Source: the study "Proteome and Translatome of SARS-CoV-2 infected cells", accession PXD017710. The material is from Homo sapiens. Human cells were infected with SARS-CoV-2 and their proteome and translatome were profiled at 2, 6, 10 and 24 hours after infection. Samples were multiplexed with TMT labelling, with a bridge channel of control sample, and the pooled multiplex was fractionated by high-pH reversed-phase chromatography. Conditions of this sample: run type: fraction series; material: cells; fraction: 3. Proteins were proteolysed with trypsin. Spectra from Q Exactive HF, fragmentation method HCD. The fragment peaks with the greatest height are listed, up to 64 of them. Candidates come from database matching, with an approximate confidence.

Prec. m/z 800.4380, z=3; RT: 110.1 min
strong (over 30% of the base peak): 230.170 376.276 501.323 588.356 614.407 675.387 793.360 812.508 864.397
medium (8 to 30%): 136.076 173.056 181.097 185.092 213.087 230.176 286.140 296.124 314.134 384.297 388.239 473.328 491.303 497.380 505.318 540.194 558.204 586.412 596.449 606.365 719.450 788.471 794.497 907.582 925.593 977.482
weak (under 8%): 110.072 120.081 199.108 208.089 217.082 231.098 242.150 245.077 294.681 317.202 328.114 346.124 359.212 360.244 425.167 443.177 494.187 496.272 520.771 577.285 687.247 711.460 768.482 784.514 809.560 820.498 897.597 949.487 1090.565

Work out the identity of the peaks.
internal PT-H2O 181.097, internal SP 185.092, internal PT 199.108, internal PD 213.087, internal DT 217.082, cleaved tag 230.170, internal TE 231.098, internal ED 245.077, y3²⁺ 294.681, internal PDT-H2O 296.124, internal PDT 314.134, b1 317.202, internal DTE-H2O 328.114, internal DTE 346.124, a2 360.244, y1 376.276, b2 388.239, internal PDTE 443.177, a3 473.328, y2 491.303, b3 501.323, internal PDTED 558.204, a4 586.412, y3 588.356, b4 614.407, y4 675.387, internal PDTEDE 687.247, b5 711.460, a6 784.514, y5 788.471, b6-H2O 794.497, b6 812.508, a7 897.597, b7-H2O 907.582, b7 925.593

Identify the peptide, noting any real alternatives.
(tmt)-SALLPTIPDTEDEISPDK(tmt)
Chance of being right: 0.99

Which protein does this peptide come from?
Protein cereblon (CRBN, Q96SW2), residues 420 to 437.

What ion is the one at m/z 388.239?
The identity of the m/z 388.239 peak is b2: the first 2 residues (SA), charge 1+.

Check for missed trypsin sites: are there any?
No, none.